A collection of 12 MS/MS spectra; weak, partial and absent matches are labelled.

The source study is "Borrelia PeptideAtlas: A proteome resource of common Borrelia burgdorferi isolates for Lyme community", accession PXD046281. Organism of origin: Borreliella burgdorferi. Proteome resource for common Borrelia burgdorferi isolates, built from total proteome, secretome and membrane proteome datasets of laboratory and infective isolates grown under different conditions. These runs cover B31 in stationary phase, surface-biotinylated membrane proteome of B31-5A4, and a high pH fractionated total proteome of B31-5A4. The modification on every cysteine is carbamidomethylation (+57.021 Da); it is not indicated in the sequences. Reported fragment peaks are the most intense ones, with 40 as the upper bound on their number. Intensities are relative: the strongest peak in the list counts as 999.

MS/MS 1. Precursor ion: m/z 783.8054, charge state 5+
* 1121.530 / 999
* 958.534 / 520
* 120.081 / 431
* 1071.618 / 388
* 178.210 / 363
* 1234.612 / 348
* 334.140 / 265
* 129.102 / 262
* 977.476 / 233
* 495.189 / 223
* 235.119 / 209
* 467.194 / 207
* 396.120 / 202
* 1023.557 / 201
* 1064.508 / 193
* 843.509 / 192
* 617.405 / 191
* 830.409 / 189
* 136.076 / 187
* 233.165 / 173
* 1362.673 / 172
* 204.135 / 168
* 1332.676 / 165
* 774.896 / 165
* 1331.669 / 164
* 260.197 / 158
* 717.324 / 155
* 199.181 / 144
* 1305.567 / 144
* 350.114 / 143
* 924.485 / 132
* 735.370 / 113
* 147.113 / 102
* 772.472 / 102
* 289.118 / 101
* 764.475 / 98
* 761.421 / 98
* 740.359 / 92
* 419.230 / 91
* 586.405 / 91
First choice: unknown
Measured neutral mass: 3913.991 Da

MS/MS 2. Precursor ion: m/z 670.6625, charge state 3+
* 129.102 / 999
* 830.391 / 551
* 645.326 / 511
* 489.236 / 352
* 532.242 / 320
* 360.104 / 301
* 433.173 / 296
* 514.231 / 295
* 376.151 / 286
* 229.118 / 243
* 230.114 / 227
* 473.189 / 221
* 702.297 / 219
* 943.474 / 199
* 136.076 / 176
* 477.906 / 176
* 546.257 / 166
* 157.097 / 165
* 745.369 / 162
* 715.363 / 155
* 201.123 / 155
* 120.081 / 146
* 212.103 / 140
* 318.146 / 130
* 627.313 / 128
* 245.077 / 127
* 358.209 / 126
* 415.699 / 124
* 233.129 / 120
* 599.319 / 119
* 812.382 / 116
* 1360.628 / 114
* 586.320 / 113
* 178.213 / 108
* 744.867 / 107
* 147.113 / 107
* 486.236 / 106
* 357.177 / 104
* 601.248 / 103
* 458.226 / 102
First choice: no reliable match
Measured neutral mass: 2008.966 Da

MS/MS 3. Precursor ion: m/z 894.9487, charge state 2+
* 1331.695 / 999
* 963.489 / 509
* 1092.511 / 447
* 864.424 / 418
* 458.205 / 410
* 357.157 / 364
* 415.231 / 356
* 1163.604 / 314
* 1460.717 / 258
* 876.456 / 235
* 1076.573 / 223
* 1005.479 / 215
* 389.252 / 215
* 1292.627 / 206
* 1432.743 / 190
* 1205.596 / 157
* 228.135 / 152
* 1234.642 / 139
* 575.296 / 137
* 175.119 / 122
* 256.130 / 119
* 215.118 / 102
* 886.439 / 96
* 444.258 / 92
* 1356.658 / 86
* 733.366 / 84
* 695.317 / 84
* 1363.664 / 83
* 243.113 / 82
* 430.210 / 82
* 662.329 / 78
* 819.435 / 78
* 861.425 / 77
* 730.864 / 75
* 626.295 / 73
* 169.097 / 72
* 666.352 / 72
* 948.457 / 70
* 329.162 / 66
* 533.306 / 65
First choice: no reliable match
Measured neutral mass: 1787.883 Da

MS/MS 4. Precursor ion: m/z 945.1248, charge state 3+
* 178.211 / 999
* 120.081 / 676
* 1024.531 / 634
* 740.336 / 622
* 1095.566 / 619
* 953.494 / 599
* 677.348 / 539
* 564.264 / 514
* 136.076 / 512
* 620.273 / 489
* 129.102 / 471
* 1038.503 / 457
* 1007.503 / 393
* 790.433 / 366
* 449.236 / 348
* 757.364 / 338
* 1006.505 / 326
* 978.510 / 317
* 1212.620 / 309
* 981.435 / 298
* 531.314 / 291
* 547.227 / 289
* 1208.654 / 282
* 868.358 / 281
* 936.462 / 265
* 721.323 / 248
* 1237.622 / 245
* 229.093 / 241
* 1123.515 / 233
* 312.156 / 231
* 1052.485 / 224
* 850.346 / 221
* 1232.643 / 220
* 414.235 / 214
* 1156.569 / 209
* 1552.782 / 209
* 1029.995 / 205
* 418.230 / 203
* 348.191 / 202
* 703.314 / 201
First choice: NNGFNPIPPYFDTM(ox)IAAYLIDTNSK as its M+1 isotope [99%]
Bond coverage: 12 of 24 | Measured neutral mass: 2832.353 Da (M+1 peak) | Order taken from the database: G3-N5, P6-I7, P8-M14, N23-K25
Fragment matches:
mz,ion
120.081,imm. F
1024.531,y9
740.336,b7-NH3
1095.566,y10
953.494,y8
677.348,y6
564.264,y5
136.076,imm. Y
620.273,PPYFD internal
129.102,y1-H2O
1038.503,y18 2+
1007.503,y9-NH3
790.433,y7
449.236,y4
757.364,b7
1006.505,y18-CH4SO 2+
547.227,b5
1208.654,y11
936.462,y8-NH3
721.323,PPYFDT internal
229.093,b2
1029.995,y18-NH3 2+
348.191,y3

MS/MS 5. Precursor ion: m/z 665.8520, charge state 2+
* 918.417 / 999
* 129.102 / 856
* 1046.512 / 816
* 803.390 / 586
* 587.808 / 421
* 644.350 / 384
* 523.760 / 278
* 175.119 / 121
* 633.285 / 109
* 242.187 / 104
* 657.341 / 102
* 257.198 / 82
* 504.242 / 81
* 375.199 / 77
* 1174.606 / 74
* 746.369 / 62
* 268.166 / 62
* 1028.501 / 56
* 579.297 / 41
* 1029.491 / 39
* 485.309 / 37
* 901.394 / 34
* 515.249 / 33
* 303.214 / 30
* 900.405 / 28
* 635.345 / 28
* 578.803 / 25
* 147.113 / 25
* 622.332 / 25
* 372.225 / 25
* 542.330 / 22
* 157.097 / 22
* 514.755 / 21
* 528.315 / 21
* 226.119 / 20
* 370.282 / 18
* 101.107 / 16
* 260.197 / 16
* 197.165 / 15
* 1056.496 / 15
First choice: (ac)-IKKDGLEEAER as its M+1 isotope [99%]
Bond coverage: 9 of 10 | Measured neutral mass: 1329.689 Da (M+1 peak) | Order taken from the database: A9-E10
Fragment matches:
mz,ion
918.417,y8
1046.512,y9
803.390,y7
587.808,y10 2+
523.760,y9 2+
175.119,y1
633.285,y5
257.198,KK internal
504.242,y4
375.199,y3
1174.606,y10
746.369,y6
1028.501,y9-H2O
579.297,y10-NH3 2+
1029.491,y9-NH3
901.394,y8-NH3
515.249,y9-NH3 2+
900.405,y8-H2O
578.803,y10-H2O 2+
372.225,KKD internal
514.755,y9-H2O 2+
101.107,imm. K

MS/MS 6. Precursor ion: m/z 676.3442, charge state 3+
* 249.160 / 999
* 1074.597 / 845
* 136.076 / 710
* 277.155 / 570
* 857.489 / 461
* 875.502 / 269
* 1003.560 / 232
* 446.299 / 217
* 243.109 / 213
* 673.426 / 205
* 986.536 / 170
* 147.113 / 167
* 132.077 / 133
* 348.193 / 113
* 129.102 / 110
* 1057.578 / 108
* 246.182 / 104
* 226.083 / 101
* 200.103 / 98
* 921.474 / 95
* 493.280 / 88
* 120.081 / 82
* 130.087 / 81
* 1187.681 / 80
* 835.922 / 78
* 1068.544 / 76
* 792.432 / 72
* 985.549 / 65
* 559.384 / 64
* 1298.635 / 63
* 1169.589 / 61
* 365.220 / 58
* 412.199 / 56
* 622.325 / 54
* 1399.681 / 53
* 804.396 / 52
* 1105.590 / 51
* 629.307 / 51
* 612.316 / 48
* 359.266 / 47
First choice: NQIGTLTETFEAVEM(ox)AKK as its M+1 isotope [99%]
Bond coverage: 11 of 17 | Measured neutral mass: 2026.011 Da (M+1 peak) | Order taken from the database: N1-Q2, G4-L6, A12-V13, M15-K17
Fragment matches:
mz,ion
243.109,b2
147.113,y1
129.102,y1-H2O
226.083,b2-NH3
921.474,y8
493.280,y4
120.081,imm. F
130.087,y1-NH3
835.922,y15 2+
1068.544,y9
792.432,y7
1298.635,y11
1169.589,y10
622.325,y5
1399.681,y12
1105.590,y10-CH4SO

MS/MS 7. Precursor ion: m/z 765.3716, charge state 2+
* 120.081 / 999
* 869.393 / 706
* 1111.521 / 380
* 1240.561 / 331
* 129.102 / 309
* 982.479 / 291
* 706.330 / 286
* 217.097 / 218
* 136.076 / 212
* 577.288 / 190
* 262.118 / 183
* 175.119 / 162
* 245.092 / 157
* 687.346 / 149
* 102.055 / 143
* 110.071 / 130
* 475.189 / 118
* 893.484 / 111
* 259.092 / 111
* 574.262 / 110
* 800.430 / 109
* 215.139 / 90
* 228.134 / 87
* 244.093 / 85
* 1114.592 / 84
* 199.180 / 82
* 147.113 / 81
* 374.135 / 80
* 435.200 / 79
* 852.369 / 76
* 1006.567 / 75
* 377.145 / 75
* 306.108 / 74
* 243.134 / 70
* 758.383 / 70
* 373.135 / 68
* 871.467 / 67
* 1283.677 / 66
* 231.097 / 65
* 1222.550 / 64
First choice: unidentified
Measured neutral mass: 1528.729 Da

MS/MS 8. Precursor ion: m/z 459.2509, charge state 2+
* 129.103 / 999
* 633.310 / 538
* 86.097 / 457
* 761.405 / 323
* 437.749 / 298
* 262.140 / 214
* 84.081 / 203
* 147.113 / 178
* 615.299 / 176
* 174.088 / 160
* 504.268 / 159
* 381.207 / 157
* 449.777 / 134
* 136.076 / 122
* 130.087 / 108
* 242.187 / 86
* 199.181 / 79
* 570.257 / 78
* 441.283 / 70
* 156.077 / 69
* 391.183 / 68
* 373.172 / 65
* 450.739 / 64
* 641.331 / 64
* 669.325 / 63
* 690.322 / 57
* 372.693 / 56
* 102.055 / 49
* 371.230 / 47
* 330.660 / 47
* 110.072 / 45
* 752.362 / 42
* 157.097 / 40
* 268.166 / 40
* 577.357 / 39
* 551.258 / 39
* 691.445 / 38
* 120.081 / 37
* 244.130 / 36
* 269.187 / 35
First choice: (ac)-IKELN(deam)EK as its M+1 isotope [70%]; (ac)-IKELEN(deam)K as its M+1 isotope [20%]
These differ by one swap of neighbours.
Measured neutral mass: 916.487 Da (M+1 peak)
Fragment matches, taking the likeliest candidate:
mz,ion
129.103,y1-H2O
633.310,y5
86.097,imm. L/I
761.405,y6
84.081,imm. K-NH3
147.113,y1
615.299,y5-H2O
504.268,y4
381.207,y6 2+
130.087,y1-NH3
391.183,y3
373.172,y3-H2O
372.693,y6-NH3 2+
102.055,imm. E
371.230,KEL internal

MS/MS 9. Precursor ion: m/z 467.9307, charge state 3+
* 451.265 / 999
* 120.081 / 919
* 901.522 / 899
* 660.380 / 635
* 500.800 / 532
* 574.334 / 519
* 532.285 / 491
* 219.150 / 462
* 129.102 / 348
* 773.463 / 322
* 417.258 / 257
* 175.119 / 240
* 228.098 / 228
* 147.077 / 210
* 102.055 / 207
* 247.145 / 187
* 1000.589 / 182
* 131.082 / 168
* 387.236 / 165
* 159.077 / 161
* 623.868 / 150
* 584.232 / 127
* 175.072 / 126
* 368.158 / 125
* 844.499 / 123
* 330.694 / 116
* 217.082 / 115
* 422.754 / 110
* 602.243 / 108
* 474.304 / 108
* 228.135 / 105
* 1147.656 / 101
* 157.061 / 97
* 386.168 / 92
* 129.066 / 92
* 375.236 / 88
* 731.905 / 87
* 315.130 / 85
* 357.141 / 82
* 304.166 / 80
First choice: (ac)-E(pyro)VFVGALKDNKR as its M+2 isotope [99%]
Bond coverage: 10 of 11 | Measured neutral mass: 1400.770 Da (M+2 peak) | Order taken from the database: N10-K11
Fragment matches:
mz,ion
451.265,y8 2+
120.081,imm. F
901.522,y8
660.380,y5
500.800,y9 2+
574.334,y10 2+
532.285,y4
219.150,VF-CO internal
773.463,y6
417.258,y3
175.119,y1
247.145,VF internal
1000.589,y9
387.236,y6 2+
623.868,y11 2+
844.499,y7
330.694,y5 2+
422.754,y7 2+
228.135,VGA internal
1147.656,y10
129.066,GA internal
304.166,FVG internal

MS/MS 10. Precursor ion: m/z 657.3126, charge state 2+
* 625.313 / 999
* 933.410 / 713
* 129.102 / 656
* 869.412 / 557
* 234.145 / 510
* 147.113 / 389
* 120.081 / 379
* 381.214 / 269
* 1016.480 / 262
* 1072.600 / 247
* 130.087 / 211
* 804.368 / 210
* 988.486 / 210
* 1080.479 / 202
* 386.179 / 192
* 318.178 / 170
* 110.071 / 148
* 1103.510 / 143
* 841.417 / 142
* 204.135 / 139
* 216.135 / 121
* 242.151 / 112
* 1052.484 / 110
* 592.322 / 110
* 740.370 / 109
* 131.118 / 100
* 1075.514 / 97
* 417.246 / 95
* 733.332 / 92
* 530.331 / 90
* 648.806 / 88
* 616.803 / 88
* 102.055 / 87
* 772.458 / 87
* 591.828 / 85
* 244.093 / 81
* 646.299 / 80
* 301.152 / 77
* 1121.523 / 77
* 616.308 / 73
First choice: RNDM(ox)LSAEFSK [99%]
Bond coverage: 7 of 10 | Measured neutral mass: 1312.611 Da | Order taken from the database: R1-D3, M4-L5
Fragment matches:
mz,ion
625.313,p-CH4SO 2+
933.410,b8
129.102,y1-H2O
869.412,b8-CH4SO
234.145,y2
147.113,y1
120.081,imm. F
381.214,y3
1016.480,b9-CH4SO
130.087,y1-NH3
804.368,b7
1080.479,b9
386.179,b3
1103.510,b10-CH4SO
216.135,y2-H2O
1052.484,a9
740.370,b7-CH4SO
733.332,b6
102.055,imm. E
646.299,b5

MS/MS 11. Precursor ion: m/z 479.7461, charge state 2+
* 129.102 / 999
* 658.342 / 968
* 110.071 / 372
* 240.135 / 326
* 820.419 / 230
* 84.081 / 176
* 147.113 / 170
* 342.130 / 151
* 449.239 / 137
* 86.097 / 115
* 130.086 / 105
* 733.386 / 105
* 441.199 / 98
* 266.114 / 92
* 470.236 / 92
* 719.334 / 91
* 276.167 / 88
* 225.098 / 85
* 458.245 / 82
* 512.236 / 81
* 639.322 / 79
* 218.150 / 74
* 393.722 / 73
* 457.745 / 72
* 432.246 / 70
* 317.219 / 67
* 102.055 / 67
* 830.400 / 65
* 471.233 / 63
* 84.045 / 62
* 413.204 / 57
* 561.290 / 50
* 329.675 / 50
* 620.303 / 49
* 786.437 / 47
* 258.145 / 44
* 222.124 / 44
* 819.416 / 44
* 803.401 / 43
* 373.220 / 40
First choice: (ac)-EKPEDVAK as its M+1 isotope [90%]
Bond coverage: 7 of 7 | Measured neutral mass: 957.478 Da (M+1 peak) | Order taken from the database: none
Fragment matches:
mz,ion
129.102,y1-H2O
658.342,y6
84.081,imm. K-NH3
147.113,y1
342.130,PED internal
130.086,y1-NH3
441.199,PEDV internal
512.236,PEDVA internal
218.150,y2
393.722,y7 2+
432.246,y4
317.219,y3
102.055,imm. E
84.045,imm. E-H2O
561.290,y5
329.675,y6 2+
786.437,y7

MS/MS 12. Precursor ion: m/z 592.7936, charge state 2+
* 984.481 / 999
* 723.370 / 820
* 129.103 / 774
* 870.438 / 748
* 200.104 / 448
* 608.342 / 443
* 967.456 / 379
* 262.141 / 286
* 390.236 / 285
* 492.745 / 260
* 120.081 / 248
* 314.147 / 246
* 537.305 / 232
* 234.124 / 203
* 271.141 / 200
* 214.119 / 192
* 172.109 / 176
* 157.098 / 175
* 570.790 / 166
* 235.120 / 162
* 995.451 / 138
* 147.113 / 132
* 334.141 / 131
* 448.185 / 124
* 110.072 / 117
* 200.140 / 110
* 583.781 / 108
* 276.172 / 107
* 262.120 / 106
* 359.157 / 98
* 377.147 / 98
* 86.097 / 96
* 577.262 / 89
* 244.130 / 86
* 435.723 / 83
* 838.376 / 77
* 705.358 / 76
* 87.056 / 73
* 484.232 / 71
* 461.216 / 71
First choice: (ac)-GVNFDAFKDK as its M+2 isotope [90%]
Bond coverage: 8 of 9 | Measured neutral mass: 1183.573 Da (M+2 peak) | Order taken from the database: G1-V2
Fragment matches:
mz,ion
984.481,y8
723.370,y6
129.103,y1-H2O
870.438,y7
608.342,y5
967.456,y8-NH3
262.141,y2
390.236,y3
492.745,y8 2+
120.081,imm. F
537.305,y4
234.124,NF-CO internal
214.119,VN internal
147.113,y1
334.141,FDA internal
448.185,NFDA internal
276.172,FK internal
262.120,NF internal
377.147,NFD internal
244.130,y2-H2O
435.723,y7 2+
705.358,y6-H2O
87.056,imm. N
484.232,y8-NH3 2+